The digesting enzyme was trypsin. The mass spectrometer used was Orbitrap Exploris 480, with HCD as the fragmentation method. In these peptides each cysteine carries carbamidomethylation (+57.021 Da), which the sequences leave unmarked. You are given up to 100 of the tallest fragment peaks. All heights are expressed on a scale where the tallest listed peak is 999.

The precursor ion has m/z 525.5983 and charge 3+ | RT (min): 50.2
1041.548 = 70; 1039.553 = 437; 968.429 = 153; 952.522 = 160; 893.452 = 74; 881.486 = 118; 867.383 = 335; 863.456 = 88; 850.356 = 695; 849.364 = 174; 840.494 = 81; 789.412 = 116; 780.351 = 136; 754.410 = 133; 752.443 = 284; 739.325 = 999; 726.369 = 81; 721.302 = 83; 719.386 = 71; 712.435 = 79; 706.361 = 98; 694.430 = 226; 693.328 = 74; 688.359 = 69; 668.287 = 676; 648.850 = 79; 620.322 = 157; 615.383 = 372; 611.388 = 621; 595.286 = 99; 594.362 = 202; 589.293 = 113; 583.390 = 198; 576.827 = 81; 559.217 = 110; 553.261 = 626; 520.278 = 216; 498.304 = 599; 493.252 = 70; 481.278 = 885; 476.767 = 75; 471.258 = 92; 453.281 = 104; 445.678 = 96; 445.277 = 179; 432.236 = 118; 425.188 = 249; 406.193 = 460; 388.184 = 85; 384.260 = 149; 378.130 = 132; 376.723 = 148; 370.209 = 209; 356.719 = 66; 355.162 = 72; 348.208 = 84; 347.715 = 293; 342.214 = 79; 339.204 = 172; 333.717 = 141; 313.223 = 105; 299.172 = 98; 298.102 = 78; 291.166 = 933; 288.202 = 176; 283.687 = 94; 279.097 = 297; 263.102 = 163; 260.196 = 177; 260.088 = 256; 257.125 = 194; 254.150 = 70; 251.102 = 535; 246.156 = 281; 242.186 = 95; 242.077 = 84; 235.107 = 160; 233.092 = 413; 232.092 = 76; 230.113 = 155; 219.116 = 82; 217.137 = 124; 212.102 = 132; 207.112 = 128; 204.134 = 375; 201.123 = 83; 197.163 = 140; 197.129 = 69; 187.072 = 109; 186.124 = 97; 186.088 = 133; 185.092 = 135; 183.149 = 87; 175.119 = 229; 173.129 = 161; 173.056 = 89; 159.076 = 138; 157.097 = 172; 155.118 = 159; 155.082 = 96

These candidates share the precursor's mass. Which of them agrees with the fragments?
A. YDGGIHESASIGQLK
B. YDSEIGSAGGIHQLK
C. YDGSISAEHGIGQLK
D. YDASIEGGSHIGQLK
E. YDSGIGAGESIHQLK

Selected: C, YDGSISAEHGIGQLK.

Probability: 99%
Interpreted peaks: 242.19 (y(2)-H2O), 251.10 (a(2)), 260.20 (y(2)), 279.10 (b(2)), 376.72 (y(7) 2+), 432.24 (y(8)-H2O 2+), 445.28 (y(4)), 476.77 (y(9) 2+), 520.28 (y(10) 2+), 576.83 (y(11) 2+), 615.38 (y(6)), 648.85 (y(13) 2+), 706.36 (y(14) 2+), 752.44 (y(7)), 881.49 (y(8)), 952.52 (y(9)), 1039.55 (y(10))